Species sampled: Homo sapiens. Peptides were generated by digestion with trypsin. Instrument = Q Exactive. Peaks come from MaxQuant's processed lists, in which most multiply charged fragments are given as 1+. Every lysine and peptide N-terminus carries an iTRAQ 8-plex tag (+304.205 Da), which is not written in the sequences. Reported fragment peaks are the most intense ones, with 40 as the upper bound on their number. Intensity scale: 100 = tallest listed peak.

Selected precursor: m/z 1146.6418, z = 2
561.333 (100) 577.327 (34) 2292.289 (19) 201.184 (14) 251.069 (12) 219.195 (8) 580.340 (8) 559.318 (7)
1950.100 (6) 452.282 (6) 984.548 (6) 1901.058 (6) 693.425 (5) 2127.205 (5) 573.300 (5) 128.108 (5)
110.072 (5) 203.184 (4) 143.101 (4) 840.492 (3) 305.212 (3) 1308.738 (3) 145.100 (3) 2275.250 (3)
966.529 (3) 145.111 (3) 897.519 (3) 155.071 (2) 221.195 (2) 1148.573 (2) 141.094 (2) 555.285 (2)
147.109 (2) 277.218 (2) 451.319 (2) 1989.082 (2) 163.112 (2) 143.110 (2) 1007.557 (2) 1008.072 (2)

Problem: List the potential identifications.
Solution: FQLFGSPSGQKDLLF
Est. probability: 99%

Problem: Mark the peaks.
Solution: p 2292.289; b2 580.340; b1 452.282; b6 984.548; b12 1901.058; b3 693.425; b14 2127.205; b4 840.492; whole tag 305.212; y9 1308.738; b6-H2O 966.529; b5 897.519; b13^2 1007.557

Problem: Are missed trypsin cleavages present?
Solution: No cut occurred after K11, so the count is 1.